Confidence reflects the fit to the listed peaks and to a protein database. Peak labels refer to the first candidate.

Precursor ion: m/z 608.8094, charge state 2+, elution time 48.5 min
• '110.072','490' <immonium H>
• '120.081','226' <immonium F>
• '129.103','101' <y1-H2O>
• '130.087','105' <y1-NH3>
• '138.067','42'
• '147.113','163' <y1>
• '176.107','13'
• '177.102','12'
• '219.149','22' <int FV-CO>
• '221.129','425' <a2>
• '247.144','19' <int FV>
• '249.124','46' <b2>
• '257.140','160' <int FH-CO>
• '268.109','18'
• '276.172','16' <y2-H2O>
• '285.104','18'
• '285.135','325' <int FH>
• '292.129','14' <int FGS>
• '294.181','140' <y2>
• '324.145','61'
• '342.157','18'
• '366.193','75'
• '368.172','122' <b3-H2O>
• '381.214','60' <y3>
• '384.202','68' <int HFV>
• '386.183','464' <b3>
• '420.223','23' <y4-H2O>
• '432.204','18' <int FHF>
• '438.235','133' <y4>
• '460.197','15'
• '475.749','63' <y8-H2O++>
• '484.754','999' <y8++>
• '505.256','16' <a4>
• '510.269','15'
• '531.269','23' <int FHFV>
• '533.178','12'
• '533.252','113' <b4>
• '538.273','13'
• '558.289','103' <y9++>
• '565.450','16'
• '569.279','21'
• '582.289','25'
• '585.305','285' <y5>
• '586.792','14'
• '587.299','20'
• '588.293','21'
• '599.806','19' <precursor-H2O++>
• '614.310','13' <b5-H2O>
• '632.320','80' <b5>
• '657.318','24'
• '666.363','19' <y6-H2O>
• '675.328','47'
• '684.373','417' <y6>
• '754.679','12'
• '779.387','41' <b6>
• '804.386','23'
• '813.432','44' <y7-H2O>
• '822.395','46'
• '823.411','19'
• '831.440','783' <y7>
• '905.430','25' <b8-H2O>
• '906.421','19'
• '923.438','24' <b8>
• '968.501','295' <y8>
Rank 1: TFHFVFGSFK, probability 99%
Mods: none | Molecular formula: C62H81N13O13 | Monoisotopic mass: 1215.6077 Da | Precursor mass error: -2.8 ppm | Bond coverage: 9 of 9 | Precursor neutral mass: 1215.604 Da

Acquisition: The specimen is from Homo sapiens. Fragmentation was done with HCD.